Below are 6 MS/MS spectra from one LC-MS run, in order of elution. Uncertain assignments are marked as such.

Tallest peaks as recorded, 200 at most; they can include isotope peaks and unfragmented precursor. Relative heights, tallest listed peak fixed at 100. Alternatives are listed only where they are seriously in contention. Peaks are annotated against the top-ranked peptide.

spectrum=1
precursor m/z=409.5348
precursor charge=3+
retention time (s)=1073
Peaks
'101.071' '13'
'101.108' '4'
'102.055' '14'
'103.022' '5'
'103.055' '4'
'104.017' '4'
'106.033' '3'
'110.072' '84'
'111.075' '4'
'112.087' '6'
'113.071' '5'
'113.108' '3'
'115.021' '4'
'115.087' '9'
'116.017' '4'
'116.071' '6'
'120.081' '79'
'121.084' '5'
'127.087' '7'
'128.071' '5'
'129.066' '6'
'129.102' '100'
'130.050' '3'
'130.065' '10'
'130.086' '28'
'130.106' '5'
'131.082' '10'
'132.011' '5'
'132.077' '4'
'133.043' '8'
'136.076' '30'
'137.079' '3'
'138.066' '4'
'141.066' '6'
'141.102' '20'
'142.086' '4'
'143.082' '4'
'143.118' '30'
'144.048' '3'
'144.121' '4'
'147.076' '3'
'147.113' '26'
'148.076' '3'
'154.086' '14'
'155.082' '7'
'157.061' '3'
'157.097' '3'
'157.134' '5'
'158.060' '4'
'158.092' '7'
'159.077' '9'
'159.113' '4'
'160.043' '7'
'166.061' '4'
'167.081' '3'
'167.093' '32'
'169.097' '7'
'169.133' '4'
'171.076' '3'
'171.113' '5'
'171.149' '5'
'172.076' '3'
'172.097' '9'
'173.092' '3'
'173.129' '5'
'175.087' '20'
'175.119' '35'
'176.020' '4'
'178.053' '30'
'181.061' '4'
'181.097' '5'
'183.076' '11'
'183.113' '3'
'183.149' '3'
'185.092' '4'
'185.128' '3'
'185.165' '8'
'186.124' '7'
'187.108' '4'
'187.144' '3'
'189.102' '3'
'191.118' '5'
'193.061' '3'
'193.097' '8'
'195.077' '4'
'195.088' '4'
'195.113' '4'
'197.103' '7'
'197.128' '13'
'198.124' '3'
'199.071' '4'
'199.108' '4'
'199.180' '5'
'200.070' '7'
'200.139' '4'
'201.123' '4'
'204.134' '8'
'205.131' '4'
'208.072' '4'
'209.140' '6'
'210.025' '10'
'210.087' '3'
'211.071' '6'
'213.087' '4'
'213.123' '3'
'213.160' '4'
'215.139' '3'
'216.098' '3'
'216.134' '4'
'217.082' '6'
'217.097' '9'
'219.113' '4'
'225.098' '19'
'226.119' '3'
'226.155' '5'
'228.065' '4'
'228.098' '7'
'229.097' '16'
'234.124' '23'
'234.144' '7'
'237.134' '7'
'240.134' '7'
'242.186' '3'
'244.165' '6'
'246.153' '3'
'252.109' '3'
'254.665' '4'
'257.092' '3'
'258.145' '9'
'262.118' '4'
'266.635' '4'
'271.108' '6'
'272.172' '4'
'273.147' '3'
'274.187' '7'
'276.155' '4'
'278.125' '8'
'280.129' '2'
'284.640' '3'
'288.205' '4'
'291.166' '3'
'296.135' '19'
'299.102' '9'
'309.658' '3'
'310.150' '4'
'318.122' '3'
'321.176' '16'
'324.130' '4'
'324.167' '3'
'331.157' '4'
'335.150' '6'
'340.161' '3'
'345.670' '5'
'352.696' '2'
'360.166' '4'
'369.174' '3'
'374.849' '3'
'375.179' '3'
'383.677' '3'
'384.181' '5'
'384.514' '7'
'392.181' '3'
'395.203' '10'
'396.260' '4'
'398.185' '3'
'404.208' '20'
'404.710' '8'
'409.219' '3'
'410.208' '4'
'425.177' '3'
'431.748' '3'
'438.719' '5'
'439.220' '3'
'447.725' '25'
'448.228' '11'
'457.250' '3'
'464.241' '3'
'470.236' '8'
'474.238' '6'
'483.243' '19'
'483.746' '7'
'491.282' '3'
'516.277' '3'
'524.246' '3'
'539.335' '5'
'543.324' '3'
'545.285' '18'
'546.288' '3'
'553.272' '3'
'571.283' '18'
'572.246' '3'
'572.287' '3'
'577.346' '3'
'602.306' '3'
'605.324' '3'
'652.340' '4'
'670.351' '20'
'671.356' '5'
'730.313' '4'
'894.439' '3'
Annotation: 147.113 = y1 +K, 276.155 = y2 +E, 470.236 = y3 +H(cam), 571.283 = y4 +T, 670.351 = y5 +V, 404.208 = y6(2+) +H, 894.439 = y7 +S, 447.725 = y7(2+), 483.243 = y8(2+) +A, 262.118 = b2 +NF, 129.102 = y1-H2O, 130.086 = y1-NH3, 258.145 = y2-H2O, 553.272 = y4-H2O, 652.340 = y5-H2O, 395.203 = y6-H2O(2+), 438.719 = y7-H2O(2+), 474.238 = y8-H2O(2+), 234.124 = a2, 278.125 = ASH-H2O internal, 296.135 = ASH internal, 324.167 = SHV internal, 425.177 = TH(cam)E internal, 524.246 = VTH(cam)E internal, 101.108 = K immonium, 102.055 = E immonium, 110.072 = H immonium, 120.081 = F immonium, 111.075 = H immonium M+1, 121.084 = F immonium M+1, 404.710 = y6(2+) M+1, 439.220 = y7-H2O(2+) M+1, 448.228 = y7(2+) M+1, 483.746 = y8(2+) M+1, 572.287 = y4 M+1, 671.356 = y5 M+1
Top hit: NFASHVTH(cam)EK (moderate, 75%)
Observed mass: 1225.583 Da

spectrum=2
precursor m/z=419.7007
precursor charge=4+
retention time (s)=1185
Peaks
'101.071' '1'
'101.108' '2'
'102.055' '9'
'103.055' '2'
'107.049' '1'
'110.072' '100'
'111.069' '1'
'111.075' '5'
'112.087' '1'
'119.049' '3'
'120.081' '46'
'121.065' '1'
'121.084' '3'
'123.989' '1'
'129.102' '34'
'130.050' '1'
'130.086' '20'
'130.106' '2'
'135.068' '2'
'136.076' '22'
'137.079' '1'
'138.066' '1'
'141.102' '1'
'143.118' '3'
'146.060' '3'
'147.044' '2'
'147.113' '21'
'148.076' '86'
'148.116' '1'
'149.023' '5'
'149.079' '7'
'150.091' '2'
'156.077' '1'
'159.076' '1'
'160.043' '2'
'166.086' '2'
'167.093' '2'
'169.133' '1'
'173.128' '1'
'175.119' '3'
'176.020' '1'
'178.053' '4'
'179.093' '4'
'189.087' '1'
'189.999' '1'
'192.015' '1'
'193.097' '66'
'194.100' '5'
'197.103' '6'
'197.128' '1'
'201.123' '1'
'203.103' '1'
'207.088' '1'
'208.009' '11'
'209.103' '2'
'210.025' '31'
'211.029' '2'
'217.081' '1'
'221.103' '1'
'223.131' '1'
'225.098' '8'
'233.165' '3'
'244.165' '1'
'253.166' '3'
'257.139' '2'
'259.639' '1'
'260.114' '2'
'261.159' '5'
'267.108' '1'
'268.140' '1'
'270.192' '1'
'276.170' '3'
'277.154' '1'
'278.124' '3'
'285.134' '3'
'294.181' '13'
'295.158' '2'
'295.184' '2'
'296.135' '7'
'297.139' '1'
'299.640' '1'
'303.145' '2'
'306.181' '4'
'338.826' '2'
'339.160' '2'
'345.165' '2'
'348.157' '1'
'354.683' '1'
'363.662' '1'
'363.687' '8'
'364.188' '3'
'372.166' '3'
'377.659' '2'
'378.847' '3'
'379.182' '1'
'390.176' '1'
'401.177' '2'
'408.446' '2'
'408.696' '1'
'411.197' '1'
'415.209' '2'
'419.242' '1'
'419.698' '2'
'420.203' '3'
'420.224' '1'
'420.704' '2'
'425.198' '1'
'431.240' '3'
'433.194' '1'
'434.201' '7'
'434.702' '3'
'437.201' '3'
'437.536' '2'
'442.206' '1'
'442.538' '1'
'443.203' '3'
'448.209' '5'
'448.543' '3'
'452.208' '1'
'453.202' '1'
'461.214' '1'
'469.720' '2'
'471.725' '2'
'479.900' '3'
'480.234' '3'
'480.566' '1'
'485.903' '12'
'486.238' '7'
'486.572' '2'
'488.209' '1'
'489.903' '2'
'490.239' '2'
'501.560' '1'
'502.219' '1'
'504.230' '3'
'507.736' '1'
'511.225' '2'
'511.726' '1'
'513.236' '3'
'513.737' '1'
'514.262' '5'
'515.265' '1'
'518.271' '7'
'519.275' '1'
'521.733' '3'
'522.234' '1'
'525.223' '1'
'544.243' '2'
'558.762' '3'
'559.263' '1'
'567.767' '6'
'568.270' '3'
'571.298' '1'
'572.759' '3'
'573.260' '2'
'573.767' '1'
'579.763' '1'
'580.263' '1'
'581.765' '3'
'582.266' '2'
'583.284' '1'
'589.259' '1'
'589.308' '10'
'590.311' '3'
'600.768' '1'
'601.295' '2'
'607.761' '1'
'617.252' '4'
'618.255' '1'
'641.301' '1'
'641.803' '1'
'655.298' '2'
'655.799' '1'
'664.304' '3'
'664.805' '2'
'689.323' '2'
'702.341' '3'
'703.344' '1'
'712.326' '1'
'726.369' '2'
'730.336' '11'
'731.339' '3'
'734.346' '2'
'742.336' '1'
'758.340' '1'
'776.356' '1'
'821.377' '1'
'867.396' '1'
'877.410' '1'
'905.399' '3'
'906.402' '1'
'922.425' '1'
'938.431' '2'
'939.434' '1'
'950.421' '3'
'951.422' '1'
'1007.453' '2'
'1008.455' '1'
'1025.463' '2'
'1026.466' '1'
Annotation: none
Top hit: unknown
Observed mass: 1674.774 Da

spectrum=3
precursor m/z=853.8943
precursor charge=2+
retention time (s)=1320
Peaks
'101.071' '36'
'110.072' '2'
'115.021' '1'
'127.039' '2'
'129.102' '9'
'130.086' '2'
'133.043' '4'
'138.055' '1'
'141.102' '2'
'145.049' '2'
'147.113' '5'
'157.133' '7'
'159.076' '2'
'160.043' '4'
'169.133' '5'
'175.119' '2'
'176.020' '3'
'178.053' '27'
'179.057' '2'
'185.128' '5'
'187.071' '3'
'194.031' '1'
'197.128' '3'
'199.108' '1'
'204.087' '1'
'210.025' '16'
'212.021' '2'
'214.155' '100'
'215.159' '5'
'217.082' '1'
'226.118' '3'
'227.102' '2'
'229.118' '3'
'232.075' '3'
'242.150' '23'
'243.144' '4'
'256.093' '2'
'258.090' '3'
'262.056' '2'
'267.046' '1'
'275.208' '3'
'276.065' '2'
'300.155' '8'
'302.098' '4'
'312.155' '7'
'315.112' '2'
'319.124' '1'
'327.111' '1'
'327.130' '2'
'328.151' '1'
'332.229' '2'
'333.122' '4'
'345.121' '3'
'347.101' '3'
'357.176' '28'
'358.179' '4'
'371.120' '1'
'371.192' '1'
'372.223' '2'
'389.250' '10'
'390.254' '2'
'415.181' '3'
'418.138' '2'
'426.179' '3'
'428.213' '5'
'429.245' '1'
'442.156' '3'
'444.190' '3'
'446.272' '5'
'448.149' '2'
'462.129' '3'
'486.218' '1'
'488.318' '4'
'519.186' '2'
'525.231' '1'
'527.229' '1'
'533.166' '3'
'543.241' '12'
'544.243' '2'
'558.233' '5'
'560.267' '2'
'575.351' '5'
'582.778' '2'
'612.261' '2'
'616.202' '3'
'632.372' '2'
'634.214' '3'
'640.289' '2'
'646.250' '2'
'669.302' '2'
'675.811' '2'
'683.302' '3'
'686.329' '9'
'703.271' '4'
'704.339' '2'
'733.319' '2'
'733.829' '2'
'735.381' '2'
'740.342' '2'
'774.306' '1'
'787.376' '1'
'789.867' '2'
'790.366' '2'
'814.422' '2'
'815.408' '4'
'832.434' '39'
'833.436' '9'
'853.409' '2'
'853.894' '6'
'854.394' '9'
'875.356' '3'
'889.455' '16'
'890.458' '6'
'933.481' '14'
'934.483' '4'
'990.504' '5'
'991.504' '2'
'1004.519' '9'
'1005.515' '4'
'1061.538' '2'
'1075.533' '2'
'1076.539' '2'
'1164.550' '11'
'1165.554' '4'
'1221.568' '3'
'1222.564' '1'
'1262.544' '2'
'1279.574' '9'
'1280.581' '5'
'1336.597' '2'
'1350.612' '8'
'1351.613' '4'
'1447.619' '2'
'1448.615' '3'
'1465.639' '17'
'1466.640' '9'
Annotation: 147.113 = y1 +K, 275.208 = y2 +K, 389.250 = y3 +N, 488.318 = y4 +V, 575.351 = y5 +S, 735.381 = y6 +C(cam), 832.434 = y7 +P, 933.481 = y8 +T, 1004.519 = y9 +A, 1164.550 = y10 +C(cam), 582.778 = y10(2+), 1279.574 = y11 +D, 640.289 = y11(2+), 1350.612 = y12 +A, 675.811 = y12(2+), 1465.639 = y13 +D, 733.319 = y13(2+), 789.867 = y14(2+) +L, 242.150 = b2 +(cam)-AL, 357.176 = b3 +D, 428.213 = b4 +A, 543.241 = b5 +D, 703.271 = b6 +C(cam), 774.306 = b7 +A, 875.356 = b8 +T, 129.102 = y1-H2O, 130.086 = y1-NH3, 372.223 = y3-NH3, 814.422 = y7-H2O, 815.408 = y7-NH3, 1262.544 = y11-NH3, 1447.619 = y13-H2O, 1448.615 = y13-NH3, 525.231 = b5-H2O, 101.071 = a1, 214.155 = a2, 853.894 = precursor(2+), 159.076 = DA-CO internal, 187.071 = DA internal, 199.108 = TP internal, 229.118 = LD internal, 232.075 = C(cam)A internal, 243.144 = NK internal, 258.090 = PC(cam) internal, 276.065 = DC(cam) internal, 300.155 = LDA internal, 302.098 = DAD internal, 315.112 = C(cam)AT-H2O internal, 327.111 = PC(cam)S-H2O internal, 333.122 = C(cam)AT internal, 345.121 = PC(cam)S internal, 347.101 = ADC(cam) internal, 415.181 = LDAD internal, 418.138 = ADC(cam)A internal, 429.245 = SVNK internal, 444.190 = PC(cam)SV internal, 448.149 = DC(cam)AT internal, 462.129 = DADC(cam) internal, 558.233 = PC(cam)SVN internal, 686.329 = PC(cam)SVNK internal, 133.043 = C(cam) immonium, 215.159 = a2 M+1, 358.179 = b3 M+1, 390.254 = y3 M+1, 544.243 = b5 M+1, 790.366 = y14(2+) M+1, 833.436 = y7 M+1, 854.394 = precursor(2+) M+1, 934.483 = y8 M+1, 1005.515 = y9 M+1, 1165.554 = y10 M+1, 1280.581 = y11 M+1, 1351.613 = y12 M+1, 1466.640 = y13 M+1
Top hit: (cam)-ALDADC(cam)ATPC(cam)SVNKK (strong, 85%)
Elemental formula: C68H115N21O26S2
Calculated mass: 1705.7764 Da
Matched intensity: 73%
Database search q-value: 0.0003
Observed mass: 1705.774 Da

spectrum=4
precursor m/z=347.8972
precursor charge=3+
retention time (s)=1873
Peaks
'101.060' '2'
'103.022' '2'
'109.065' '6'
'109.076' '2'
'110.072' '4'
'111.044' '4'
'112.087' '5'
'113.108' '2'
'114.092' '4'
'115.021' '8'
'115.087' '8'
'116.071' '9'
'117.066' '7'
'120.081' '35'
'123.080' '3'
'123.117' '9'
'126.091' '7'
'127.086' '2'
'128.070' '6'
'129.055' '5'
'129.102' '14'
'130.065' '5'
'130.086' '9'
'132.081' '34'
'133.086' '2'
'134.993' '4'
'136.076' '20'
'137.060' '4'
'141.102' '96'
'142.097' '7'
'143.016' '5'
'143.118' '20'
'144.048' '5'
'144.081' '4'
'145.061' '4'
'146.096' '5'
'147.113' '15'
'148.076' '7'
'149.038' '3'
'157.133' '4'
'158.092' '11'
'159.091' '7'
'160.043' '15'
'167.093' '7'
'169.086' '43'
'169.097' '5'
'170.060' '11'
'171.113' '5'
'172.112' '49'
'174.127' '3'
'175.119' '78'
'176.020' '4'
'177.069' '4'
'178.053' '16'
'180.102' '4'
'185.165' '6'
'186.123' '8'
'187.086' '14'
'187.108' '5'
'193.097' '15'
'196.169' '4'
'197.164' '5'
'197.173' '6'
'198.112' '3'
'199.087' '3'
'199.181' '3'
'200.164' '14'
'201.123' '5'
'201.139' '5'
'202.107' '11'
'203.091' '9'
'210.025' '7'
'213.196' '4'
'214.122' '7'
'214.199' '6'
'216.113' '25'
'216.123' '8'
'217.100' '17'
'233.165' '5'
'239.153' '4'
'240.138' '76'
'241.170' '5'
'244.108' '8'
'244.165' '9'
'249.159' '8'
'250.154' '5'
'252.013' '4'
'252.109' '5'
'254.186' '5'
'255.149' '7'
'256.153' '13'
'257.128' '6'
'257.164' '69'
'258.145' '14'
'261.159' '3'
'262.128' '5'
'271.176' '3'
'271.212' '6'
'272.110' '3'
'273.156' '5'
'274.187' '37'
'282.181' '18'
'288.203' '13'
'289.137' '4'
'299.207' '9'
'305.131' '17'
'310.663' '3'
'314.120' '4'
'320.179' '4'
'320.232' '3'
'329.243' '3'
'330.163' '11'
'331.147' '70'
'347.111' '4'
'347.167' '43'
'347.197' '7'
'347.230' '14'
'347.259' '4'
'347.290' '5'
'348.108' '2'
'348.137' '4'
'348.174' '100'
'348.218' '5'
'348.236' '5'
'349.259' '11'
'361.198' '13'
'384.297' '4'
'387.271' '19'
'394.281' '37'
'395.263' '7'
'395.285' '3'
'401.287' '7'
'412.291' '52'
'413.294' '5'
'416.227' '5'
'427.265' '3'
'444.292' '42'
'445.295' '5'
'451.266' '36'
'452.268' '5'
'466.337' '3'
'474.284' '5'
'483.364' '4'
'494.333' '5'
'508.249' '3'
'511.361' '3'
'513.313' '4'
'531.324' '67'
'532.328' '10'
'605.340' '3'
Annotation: 175.119 = y1 +R, 274.187 = y2 +V, 387.271 = y3 +L, 444.292 = y4 +G, 531.324 = y5 +S, 186.123 = b1 +(cam)-K, 299.207 = b2 +L, 412.291 = b3 +L, 511.361 = b4 +V, 158.092 = y1-NH3, 427.265 = y4-NH3, 513.313 = y5-H2O, 282.181 = b2-NH3, 141.102 = b2-H2O(2+), 394.281 = b3-H2O, 395.263 = b3-NH3, 494.333 = b4-NH3, 271.212 = a2, 384.297 = a3, 483.364 = a4, 258.145 = SGL internal, 112.087 = R-NH3 immonium, 395.285 = b3-H2O M+1, 413.294 = b3 M+1, 445.295 = y4 M+1, 532.328 = y5 M+1
Top hit: (cam)-KLLVSGLVR (strong, 85%)
Elemental formula: C47H88N14O12
Calculated mass: 1040.6706 Da
Matched intensity: 30%
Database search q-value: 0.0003
Observed mass: 1040.670 Da

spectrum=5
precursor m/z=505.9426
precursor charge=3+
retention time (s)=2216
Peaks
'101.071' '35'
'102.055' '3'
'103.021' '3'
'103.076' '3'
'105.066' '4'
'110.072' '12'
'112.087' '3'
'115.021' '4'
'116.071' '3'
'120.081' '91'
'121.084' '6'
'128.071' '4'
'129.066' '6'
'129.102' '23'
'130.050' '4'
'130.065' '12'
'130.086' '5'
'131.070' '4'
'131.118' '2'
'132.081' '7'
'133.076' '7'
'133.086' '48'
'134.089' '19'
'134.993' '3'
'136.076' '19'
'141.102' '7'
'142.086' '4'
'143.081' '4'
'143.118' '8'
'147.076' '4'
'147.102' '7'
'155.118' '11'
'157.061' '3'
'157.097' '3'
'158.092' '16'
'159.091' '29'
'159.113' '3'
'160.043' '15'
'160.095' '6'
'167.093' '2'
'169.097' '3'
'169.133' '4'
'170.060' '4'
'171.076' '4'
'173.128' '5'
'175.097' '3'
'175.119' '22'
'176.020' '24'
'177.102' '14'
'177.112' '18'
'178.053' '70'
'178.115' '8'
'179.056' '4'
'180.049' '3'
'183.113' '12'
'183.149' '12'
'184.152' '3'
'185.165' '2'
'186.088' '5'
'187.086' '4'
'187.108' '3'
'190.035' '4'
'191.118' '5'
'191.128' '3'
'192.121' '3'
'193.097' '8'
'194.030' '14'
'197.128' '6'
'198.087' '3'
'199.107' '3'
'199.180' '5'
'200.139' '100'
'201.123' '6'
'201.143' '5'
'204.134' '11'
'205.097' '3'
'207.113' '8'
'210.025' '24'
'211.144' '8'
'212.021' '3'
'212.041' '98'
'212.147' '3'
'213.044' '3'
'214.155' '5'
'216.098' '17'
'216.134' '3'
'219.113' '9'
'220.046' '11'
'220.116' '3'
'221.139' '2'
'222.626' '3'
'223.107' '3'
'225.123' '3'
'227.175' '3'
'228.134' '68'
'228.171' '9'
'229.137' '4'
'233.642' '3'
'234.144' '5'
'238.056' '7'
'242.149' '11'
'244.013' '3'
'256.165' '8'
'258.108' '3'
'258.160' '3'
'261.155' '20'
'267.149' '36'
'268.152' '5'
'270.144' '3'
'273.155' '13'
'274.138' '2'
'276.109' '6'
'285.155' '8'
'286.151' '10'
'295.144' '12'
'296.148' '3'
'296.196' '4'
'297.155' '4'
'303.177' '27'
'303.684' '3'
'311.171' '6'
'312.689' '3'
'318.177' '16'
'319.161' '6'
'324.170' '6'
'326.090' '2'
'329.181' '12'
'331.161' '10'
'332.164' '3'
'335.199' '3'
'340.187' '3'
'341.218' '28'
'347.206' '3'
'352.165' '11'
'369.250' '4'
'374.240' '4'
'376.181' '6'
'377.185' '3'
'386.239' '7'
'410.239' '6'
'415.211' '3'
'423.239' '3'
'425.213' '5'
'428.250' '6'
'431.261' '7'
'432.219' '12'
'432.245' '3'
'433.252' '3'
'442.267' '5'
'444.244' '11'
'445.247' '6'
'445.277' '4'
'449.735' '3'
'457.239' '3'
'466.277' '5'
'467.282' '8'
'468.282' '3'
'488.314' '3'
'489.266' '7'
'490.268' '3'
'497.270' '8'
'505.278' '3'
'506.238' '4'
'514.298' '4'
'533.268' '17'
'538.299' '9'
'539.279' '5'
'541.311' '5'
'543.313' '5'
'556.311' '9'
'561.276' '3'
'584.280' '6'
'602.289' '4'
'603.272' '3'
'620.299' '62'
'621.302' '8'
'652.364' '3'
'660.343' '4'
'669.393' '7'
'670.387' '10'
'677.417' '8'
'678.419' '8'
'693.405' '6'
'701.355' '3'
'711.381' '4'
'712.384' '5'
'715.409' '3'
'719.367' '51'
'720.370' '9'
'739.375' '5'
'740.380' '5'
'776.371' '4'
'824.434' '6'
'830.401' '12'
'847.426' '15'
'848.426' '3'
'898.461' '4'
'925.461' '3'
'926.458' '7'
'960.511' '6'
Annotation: 175.119 = y1 +R, 303.177 = y2 +Q, 432.219 = y3 +E, 533.268 = y4 +T, 620.299 = y5 +S, 719.367 = y6 +V, 847.426 = y7 +Q, 960.511 = y8 +L, 228.134 = b2 +(cam)-GL, 341.218 = b3 +L, 428.250 = b4 +S, 556.311 = b5 +Q, 669.393 = b6 +L, 158.092 = y1-NH3, 286.151 = y2-NH3, 602.289 = y5-H2O, 603.272 = y5-NH3, 701.355 = y6-H2O, 830.401 = y7-NH3, 415.211 = y7-H2O(2+), 410.239 = b4-H2O, 538.299 = b5-H2O, 539.279 = b5-NH3, 652.364 = b6-NH3, 200.139 = a2, 311.171 = LSQ-H2O internal, 329.181 = LSQ internal, 442.267 = LLSQ internal, 457.239 = SQLQ internal, 101.071 = Q immonium, 102.055 = E immonium, 112.087 = R-NH3 immonium, 201.143 = a2 M+1, 229.137 = b2 M+1, 621.302 = y5 M+1, 720.370 = y6 M+1, 848.426 = y7 M+1
Top hit: (cam)-GLLSQLQVSTEQR (moderate, 70%)
Observed mass: 1514.806 Da

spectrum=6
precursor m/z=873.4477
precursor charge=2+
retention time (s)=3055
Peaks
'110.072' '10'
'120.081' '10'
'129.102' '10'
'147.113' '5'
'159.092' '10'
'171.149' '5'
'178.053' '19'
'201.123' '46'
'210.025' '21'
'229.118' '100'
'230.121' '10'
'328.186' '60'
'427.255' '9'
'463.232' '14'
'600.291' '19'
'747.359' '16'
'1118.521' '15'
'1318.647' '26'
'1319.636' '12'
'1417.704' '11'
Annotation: 147.113 = y1 +K, 463.232 = y4 +GC(cam)V, 600.291 = y5 +H, 747.359 = y6 +F, 1118.521 = y9 +EEI, 1318.647 = y11 +SL, 1417.704 = y12 +V, 229.118 = b2 +DL, 328.186 = b3 +V, 427.255 = b4 +V, 129.102 = y1-H2O, 201.123 = a2, 110.072 = H immonium, 120.081 = F immonium, 230.121 = b2 M+1
Top hit: DLVVSLEEIFHGC(cam)VK via the M+1 peak (very strong, 99%)
Elemental formula: C78H125N19O24S
Calculated mass: 1743.8866 Da
Matched intensity: 84%
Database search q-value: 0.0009
Protein: Uncharacterized protein (BOX15_Mlig016125g1, A0A267F615)
Protein's organism: Macrostomum lignano
Observed mass: 1744.881 Da (M+1 peak)

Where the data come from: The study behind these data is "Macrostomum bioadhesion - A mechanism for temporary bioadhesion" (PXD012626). The specimen is from Macrostomum lignano. The sample: strain: DV1; material: adhesive footprints. Enzyme: trypsin. Instrument: Q Exactive; fragmentation: HCD.